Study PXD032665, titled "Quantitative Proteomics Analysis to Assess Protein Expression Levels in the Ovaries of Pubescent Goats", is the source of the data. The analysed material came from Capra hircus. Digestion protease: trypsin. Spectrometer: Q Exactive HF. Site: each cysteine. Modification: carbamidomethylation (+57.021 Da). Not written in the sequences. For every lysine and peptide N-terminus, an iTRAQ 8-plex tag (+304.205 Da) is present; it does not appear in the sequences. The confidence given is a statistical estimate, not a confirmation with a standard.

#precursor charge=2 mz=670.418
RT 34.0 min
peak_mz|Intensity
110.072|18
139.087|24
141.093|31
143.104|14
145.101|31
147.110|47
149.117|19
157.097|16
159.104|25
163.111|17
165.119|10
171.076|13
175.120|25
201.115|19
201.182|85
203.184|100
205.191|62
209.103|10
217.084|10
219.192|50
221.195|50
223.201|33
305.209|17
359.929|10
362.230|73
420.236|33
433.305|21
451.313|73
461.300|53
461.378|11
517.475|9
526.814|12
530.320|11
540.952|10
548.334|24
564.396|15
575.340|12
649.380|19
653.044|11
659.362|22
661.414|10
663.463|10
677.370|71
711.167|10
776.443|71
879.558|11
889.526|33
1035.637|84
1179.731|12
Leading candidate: GVSEVLK
Estimated probability: 0.70
Competing matches: GVSEVIK, 0.30
Interpreted peaks (best match):
| m/z | ion |
|---|---|
| 362.230 | b1 |
| 451.313 | y1 |
| 776.443 | b5 |
| 677.370 | b4 |
| 461.300 | b2 |
| 889.526 | b6 |
| 548.334 | b3 |
| 659.362 | b4-H2O |
| 433.305 | a2 |
| 649.380 | a4 |
| 305.209 | cleaved tag |
| 564.396 | y2 |
| 530.320 | b3-H2O |
| 879.558 | y5 |
| 661.414 | prec-H2O²⁺ |
| 663.463 | y3 |